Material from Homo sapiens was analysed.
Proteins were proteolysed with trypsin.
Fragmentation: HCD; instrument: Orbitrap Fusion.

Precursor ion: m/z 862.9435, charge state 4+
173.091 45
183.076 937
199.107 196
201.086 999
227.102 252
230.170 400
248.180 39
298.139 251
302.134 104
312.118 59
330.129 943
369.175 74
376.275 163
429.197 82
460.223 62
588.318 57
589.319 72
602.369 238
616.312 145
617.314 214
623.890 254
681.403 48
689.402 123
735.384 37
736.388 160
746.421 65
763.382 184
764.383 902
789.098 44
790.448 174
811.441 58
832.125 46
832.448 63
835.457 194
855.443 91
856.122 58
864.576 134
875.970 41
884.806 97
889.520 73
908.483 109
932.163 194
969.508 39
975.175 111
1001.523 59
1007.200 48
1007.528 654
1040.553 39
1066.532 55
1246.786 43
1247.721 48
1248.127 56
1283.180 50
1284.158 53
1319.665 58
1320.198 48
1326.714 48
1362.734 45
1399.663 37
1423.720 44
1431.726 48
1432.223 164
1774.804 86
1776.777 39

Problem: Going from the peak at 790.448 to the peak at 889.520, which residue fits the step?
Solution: Between the peaks lies a gap of 99.072, matching valine (V), for which the residue mass is 99.068.

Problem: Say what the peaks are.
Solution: 376.275 (y1) | 602.369 (y3) | 689.402 (y4) | 790.448 (y5) | 889.520 (y6) | 1246.786 (y7) | 623.890 (y7^2) | 681.403 (y8^2) | 811.441 (y10^2) | 875.970 (y11^2) | 789.098 (y14^3) | 1283.180 (y16^2) | 1326.714 (y17^2) | 884.806 (y17^3) | 908.483 (y18^3) | 932.163 (y19^3) | 975.175 (y20^3) | 1007.528 (y21^3) | 1040.553 (y22^3) | 201.086 (b2) | 330.129 (b3) | 429.197 (b4) | 183.076 (b2-18) | 312.118 (b3-18) | 173.091 (a2) | 302.134 (a3) | 199.107 (internal-PE-28) | 227.102 (internal-PE) | 298.139 (internal-PEA) | 369.175 (internal-PEAA) | 230.170 (intact tag)

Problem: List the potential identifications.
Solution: [Acetyl]-SAEVPEAASAEEQK[TMT6plex]EMEDK[TMT6plex]VTSPEK[TMT6plex] (prob. 0.99)

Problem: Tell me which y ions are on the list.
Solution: y1, y3, y4, y5, y6, y7, y8, y10, y11, y14, y16, y17, y18, y19, y20, y21 and y22.

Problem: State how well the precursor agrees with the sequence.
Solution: The theoretical m/z is 862.9457, which gives an error of -2.5 ppm.

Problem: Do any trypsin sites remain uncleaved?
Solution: 2 in total, after K14 and K19.

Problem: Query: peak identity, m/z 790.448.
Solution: That peak, m/z 790.448, is y5: the last 5 residues (TSPEK), charge 1+.